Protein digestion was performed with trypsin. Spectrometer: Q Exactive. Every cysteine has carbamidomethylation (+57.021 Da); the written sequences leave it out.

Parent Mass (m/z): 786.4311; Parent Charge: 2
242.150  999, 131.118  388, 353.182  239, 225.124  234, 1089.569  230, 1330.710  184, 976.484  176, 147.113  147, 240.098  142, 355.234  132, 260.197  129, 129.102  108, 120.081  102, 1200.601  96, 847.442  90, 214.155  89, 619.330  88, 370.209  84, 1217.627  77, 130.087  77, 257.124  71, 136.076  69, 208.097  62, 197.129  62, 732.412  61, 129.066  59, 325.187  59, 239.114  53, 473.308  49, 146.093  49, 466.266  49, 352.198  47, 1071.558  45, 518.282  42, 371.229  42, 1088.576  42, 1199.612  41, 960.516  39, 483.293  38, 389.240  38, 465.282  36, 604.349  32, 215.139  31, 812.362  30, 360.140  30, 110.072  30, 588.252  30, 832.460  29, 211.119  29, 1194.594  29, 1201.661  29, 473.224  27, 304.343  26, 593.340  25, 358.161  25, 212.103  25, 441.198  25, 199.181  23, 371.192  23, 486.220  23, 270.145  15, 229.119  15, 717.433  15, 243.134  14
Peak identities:
y1-H2O: 129.102
y1-NH3: 130.087
y1: 147.113
internal IT-H2O: 197.129
a2: 214.155
internal IT: 215.139
b2-NH3: 225.124
internal DI: 229.119
b2: 242.150
internal LE: 243.134
y2: 260.197
internal QLE-H2O: 353.182
b3: 355.234
internal LED: 358.161
internal TEE: 360.140
internal QIQ: 370.209
internal QLE: 371.192
y3-H2O: 371.229
y3: 389.240
b4-H2O: 465.282
b4-NH3: 466.266
internal ITEE: 473.224
b4: 483.293
internal QLED: 486.220
y4: 518.282
y5: 619.330
y6: 732.412
y7: 847.442
y8: 976.484
y9-H2O: 1071.558
y9: 1089.569
y10-H2O: 1199.612
y10-NH3: 1200.601
y10: 1217.627
y11: 1330.710
Top hit: LQIQLEDITEELK
Assignment confidence: 0.99
Modified residues: none
Theoretical neutral mass: 1570.8454 Da
Error: +1.4 ppm
Intensity explained: 70%
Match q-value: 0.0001
Residues whose order the peaks leave open: L1-Q2